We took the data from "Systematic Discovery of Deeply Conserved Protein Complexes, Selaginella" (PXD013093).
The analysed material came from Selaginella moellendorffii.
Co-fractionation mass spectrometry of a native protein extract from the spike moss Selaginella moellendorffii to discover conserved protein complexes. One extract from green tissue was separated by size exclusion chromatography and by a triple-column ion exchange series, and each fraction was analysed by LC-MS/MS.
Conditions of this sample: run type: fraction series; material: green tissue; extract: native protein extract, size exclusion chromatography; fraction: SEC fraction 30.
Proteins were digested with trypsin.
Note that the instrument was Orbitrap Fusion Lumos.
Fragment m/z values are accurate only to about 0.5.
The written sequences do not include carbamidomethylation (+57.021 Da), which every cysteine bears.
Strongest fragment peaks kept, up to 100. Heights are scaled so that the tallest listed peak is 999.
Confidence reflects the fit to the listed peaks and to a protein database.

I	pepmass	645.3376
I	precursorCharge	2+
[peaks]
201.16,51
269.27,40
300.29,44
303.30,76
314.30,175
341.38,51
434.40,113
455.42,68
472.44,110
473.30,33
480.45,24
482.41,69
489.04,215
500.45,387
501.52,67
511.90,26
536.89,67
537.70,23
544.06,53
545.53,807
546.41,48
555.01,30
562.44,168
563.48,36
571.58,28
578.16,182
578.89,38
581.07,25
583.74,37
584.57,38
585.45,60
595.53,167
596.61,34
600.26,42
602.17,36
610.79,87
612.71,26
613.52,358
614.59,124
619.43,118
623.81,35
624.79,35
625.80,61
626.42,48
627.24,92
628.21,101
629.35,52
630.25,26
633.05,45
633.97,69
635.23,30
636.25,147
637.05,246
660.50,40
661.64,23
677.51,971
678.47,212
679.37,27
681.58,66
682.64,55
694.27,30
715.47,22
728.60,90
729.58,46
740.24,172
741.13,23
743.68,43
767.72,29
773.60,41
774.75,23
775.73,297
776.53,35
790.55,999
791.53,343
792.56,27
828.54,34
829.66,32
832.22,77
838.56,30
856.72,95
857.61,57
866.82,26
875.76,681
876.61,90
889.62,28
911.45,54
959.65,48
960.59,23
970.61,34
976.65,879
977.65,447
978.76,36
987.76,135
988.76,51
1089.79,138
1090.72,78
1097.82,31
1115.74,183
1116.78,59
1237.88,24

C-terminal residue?
It is arginine (R).

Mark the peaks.
303.30 = y2 +QR, 434.40 = y3 +M, 562.44 = y4 +Q, 677.51 = y5 +D, 790.55 = y6 +I, 976.65 = y7 +W, 489.04 = y7^2+, 1089.79 = y8 +L, 545.53 = y8^2+, 314.30 = b3 +SLL, 500.45 = b4 +W, 613.52 = b5 +I, 728.60 = b6 +D, 856.72 = b7 +Q, 987.76 = b8 +M, 1115.74 = b9 +Q, 660.50 = y5-NH3, 773.60 = y6-NH3, 482.41 = b4-H2O, 595.53 = b5-H2O, 838.56 = b7-H2O, 970.61 = b8-NH3, 472.44 = a4, 636.25 = prec-H2O^2+, 501.52 = b4 isotope, 563.48 = y4 isotope, 596.61 = b5-H2O isotope, 614.59 = b5 isotope, 661.64 = y5-NH3 isotope, 678.47 = y5 isotope, 729.58 = b6 isotope, 774.75 = y6-NH3 isotope, 791.53 = y6 isotope, 857.61 = b7 isotope, 977.65 = y7 isotope, 988.76 = b8 isotope, 1090.72 = y8 isotope, 1116.78 = b9 isotope

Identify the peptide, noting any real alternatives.
SLLWIDQMQR
Estimated confidence: 99%
Close rivals: n/a

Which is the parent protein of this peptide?
alanine--glyoxylate transaminase (SELMODRAFT_228964, D8SK20), residues 96 to 105 (not unique: other genes encoding it, 1).

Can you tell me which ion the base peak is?
The annotation at m/z 790.55 is y6, which stands for the last 6 residues (IDQMQR), charge 1+.

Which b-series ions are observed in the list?
b3, b4, b5, b6, b7, b8 and b9.

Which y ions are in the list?
y2, y3, y4, y5, y6, y7 and y8.